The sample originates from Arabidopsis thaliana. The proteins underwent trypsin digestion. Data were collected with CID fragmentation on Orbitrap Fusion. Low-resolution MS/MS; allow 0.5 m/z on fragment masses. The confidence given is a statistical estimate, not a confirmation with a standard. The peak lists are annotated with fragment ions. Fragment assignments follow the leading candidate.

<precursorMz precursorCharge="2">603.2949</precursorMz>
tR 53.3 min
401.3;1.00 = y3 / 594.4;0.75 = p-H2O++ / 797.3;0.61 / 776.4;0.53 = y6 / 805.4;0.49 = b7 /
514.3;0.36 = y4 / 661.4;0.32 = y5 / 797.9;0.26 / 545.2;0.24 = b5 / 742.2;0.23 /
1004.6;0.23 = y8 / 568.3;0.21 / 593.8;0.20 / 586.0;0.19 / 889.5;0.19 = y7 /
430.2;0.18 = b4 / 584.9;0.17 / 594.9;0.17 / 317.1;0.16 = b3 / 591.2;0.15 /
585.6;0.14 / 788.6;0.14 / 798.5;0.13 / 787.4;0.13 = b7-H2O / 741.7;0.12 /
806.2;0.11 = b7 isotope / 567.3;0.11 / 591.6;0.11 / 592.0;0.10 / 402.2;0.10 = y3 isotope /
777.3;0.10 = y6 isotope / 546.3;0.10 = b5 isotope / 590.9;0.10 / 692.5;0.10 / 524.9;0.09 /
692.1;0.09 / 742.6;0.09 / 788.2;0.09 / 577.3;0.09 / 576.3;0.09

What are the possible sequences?
NSDLDFLPER - 0.99

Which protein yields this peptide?
RNA polymerase II C-terminal domain phosphatase-like 1 (CPL1, Q5YDB6), residues 710 to 719 (shared; other genes: 3).

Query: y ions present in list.
y3, y4, y5, y6, y7 and y8.